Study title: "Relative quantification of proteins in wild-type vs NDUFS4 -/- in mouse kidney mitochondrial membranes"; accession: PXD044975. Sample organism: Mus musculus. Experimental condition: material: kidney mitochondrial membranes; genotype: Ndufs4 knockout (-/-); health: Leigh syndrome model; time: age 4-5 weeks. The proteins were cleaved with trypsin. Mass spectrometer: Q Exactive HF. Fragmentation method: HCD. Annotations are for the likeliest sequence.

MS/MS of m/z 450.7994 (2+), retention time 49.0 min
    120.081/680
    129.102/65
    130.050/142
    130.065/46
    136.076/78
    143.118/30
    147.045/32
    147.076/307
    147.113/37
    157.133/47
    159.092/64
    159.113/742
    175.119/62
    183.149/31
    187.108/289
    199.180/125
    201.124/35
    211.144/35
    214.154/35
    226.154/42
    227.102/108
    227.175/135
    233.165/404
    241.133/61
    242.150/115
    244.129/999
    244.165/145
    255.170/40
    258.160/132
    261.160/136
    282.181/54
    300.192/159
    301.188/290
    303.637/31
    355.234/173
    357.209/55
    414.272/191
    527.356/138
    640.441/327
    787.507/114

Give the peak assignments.
147.113,y1
244.165,y2
301.188,y3
414.272,y4
527.356,y5
640.441,y6
787.507,y7
261.160,b2
129.102,y1-18
226.154,y2-18
233.165,a2
120.081,F immonium

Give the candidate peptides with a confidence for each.
LFILLGPK, probability 99%

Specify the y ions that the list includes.
y1, y2, y3, y4, y5, y6 and y7.